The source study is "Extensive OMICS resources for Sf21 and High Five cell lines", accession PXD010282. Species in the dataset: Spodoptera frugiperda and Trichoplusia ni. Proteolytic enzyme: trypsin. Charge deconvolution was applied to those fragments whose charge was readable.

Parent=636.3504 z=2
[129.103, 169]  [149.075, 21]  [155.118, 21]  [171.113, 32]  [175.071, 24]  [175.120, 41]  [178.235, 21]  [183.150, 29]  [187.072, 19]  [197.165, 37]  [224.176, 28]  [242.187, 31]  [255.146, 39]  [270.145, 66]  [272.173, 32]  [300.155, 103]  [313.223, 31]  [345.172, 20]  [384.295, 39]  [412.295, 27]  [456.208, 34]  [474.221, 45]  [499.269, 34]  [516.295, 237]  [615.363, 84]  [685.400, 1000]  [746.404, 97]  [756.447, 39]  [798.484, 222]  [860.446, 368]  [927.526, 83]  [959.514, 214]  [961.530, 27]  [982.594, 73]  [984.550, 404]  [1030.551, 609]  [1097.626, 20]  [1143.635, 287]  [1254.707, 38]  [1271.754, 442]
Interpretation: SSLGELPAALSAR - 0.99
Theoretical neutral mass: 1270.6881 Da
Precursor mass error: -1.5 ppm
Intensity explained: 39%
Source protein: Protein mini spindles isoform X1 (LOC113499822, A0A7E5W6N2)
Position in protein: 882-894
Neutral mass: 1270.686 Da
Order not shown by the fragments: P7-A12
Peak assignments: b_2 (175.071), y_1 (175.120), b_3-H2O (270.145), internal-LGE (300.155), b_5-H2O (456.208), b_5 (474.221), y_7 (685.400), y_8 (798.484), y_9 (927.526), y_10 (984.550), y_11 (1097.626)